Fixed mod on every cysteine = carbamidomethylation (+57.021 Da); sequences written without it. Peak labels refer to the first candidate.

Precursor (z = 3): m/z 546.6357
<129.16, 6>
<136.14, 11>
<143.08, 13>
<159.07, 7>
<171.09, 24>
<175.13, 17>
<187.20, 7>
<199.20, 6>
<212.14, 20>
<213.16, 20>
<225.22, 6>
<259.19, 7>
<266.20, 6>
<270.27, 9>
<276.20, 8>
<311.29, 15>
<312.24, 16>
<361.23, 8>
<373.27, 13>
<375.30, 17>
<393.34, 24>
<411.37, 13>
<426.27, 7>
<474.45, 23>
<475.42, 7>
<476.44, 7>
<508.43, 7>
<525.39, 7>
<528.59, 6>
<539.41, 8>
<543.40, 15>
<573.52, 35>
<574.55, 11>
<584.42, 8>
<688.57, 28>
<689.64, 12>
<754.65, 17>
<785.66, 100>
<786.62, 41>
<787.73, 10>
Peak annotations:
| m/z | ion |
|---|---|
| 175.13 | y1 +R |
| 276.20 | y2 +T |
| 375.30 | y3 +V |
| 474.45 | y4 +V |
| 573.52 | y5 +V |
| 688.57 | y6 +N(+0.98) |
| 785.66 | y7 +P |
| 393.34 | y7++ |
| 171.09 | b2 +VA |
| 270.27 | b3 +V |
| 543.40 | b6 +SAD |
| 754.65 | b8 +PN |
| 259.19 | y2-NH3 |
| 539.41 | y10-H2O++ |
| 525.39 | b6-H2O |
| 143.08 | a2 |
| 475.42 | y4 isotope |
| 574.55 | y5 isotope |
| 689.64 | y6 isotope |
| 786.62 | y7 isotope |
Possible identities:
#1 VAVSADPNVPN(+0.98)VVVTR: very high, 98%
Molecular formula: C71H120N20O24
Calculated mass: 1636.8784 Da
Precursor error: +4.2 ppm
Precursor neutral mass: 1636.885 Da

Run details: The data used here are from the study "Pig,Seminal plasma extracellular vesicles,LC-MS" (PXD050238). The origin of the sample is Sus scrofa domesticus. For digestion, trypsin was used. Fragmentation: HCD; instrument: Orbitrap Fusion. Fragment masses are of low resolution, good to about 0.5 m/z.